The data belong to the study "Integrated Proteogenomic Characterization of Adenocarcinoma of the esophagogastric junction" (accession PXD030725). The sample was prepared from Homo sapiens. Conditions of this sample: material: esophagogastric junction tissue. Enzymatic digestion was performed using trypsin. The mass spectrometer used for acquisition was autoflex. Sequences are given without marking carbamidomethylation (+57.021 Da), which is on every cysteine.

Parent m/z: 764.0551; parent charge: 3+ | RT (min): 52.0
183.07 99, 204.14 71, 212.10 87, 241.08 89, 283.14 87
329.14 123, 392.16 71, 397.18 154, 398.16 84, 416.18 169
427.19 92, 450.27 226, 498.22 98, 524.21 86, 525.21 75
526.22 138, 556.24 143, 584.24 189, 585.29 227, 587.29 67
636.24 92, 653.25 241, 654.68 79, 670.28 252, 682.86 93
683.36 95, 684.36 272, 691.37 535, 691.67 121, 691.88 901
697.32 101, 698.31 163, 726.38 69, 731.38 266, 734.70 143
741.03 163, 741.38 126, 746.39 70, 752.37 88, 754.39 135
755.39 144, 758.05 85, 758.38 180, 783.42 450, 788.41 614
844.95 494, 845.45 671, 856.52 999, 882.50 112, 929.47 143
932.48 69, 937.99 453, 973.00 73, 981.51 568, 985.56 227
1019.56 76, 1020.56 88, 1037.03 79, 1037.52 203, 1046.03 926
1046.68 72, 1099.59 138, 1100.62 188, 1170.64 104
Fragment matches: {"y4": 585.29, "y5 +V": 684.36, "y6 +V": 783.42, "y7 +V": 882.50, "y8 +H": 1019.56, "y12(2+)": 731.38, "y13(2+) +N": 788.41, "y14(2+) +L": 844.95, "y15(2+) +W": 937.99, "y16(2+) +S": 981.51, "y17(2+) +E": 1046.03, "b3 +AQE": 329.14, "b4 +S": 416.18, "y15-17(2+)": 929.47, "y16-17(2+)": 973.00, "y17-18(2+)": 1037.03, "y17-17(2+)": 1037.52, "b2-17": 183.07, "b4-18": 398.16, "b5-18": 584.24, "b6-18": 697.32, "b6-17": 698.31, "p-18(3+)": 758.05, "p-17(3+)": 758.38, "y14(2+) iso1": 845.45, "y8 iso1": 1020.56}
Likeliest peptide: AQESWLNSNLQHVVVIHCR
Probability: 99%
Mods: only the fixed ones; Bonds covered: 11 of 18; Species: Homo sapiens; Neutral mass: 2289.143 Da; Order not shown by the fragments: A1-Q2, S8-Q11, I16-R19